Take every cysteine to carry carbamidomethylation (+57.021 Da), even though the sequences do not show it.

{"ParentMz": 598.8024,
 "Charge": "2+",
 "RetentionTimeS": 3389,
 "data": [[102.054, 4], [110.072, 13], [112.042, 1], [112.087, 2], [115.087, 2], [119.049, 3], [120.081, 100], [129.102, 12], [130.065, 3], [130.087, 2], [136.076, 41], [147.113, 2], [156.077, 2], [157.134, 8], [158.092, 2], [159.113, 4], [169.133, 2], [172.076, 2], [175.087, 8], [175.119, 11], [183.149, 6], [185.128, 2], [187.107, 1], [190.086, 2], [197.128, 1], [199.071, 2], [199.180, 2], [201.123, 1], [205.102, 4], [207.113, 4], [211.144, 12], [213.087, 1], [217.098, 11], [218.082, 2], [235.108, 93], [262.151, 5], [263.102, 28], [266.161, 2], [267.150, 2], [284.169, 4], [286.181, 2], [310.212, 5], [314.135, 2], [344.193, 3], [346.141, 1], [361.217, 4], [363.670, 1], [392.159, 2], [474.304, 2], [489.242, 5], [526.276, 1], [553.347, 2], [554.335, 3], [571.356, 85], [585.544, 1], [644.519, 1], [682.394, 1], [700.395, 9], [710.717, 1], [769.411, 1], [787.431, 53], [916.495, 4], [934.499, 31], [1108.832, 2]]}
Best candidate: DFFSEPLVSR
Estimated confidence: 0.99
Precursor error: +2.4 ppm; Intensity explained: 75%; Residues whose order the peaks leave open: D1-F2
Fragment ions:
Imm-F 120.081
a2 235.108
y5 571.356
y7 787.431
y8 934.499
b2 263.102
internal PL 211.144
y1 175.119
y6 700.395
internal PL-CO 183.149
internal PLV 310.212
y2 262.151
y8-H2O 916.495
internal VS-CO 159.113
y3 361.217
Imm-E 102.054
y5-NH3 554.335
y3-NH3 344.193
y1-NH3 158.092
y5-H2O 553.347
y4 474.304
y5++ 286.181
Imm-R-NH3 112.087
b3-H2O 392.159
internal SEP 314.135
internal VS 187.107
y6-H2O 682.394

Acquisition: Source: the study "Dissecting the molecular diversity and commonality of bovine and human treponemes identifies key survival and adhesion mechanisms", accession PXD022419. Conditions of this sample: organism: Treponema pedis; material: cell pellet. The enzyme used for digestion was trypsin. The experiment used Q Exactive as its mass spectrometer.